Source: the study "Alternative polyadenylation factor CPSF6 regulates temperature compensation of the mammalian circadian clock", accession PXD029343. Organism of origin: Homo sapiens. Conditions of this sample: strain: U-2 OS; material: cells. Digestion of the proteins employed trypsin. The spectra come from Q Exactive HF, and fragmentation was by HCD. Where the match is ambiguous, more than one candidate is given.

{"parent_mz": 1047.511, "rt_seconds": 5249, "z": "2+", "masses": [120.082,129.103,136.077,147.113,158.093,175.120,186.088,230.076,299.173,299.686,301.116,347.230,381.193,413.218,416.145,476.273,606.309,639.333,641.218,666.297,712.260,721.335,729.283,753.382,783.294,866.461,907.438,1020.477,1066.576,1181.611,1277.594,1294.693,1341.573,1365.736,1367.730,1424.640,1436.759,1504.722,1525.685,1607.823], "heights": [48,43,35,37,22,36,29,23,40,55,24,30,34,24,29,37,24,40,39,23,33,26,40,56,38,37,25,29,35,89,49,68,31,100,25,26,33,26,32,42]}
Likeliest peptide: ADNDAGNAAIDSLLNYETVK
Chance of being right: 99%
Elemental formula: C88H140N24O35
Explained intensity: 63%
Cleavages seen: 14 of 19
Residues the ladder does not order: A1-N3, G6-N7, S12-L13, T18-V19
Fragment annotation: y1 +K 147.113, y3 +TV 347.230, y4 +E 476.273, y5 +Y 639.333, y6 +N 753.382, y7 +L 866.461, y9 +SL 1066.576, y10 +D 1181.611, y11 +I 1294.693, y12 +A 1365.736, y13 +A 1436.759, y15 +GN 1607.823, b3 +ADN 301.116, b4 +D 416.145, b8 729.283, y1-18 129.103, b7-17 641.218, b8-17 712.260, b9-17 783.294, NA-28 internal 158.093, NA internal 186.088, DN internal 230.076, Y immonium 136.077